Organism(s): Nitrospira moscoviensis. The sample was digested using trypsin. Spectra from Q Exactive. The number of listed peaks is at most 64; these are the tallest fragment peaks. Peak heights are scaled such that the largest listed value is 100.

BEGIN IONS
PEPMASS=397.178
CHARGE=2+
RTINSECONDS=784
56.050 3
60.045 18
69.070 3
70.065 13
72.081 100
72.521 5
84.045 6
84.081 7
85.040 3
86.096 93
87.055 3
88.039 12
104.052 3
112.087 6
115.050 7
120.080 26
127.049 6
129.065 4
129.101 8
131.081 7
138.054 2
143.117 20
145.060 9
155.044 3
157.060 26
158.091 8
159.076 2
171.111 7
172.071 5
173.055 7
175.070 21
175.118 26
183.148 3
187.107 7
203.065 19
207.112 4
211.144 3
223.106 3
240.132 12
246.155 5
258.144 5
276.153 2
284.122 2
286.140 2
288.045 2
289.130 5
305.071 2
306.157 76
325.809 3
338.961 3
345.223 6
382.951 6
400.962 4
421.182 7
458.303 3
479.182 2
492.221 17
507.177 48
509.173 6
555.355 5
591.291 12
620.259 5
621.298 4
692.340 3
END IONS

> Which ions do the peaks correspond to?
  175.12 y1 +R
  306.16 y2 +M
  421.18 y3 +D
  492.22 y4 +A
  591.29 y5 +V
  203.07 b2 +SD
  158.09 y1-NH3
  289.13 y2-NH3
  284.12 b3-H2O
  60.05 a1
  175.07 a2
  143.12 internal-VA-CO
  171.11 internal-VA
  286.14 internal-DVA
  72.08 Imm-V
  88.04 Imm-D
  104.05 Imm-M
  112.09 Imm-R-NH3

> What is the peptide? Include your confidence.
SDVADMR (prob. 0.99)

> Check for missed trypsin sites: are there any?
No.

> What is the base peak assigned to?
Ion: Imm-V. m/z: 72.081. Corresponds to the immonium ion of valine.

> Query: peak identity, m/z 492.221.
m/z 492.221 is assigned as y4, that is, the last 4 residues (ADMR), charge 1+.

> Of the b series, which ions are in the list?
b2.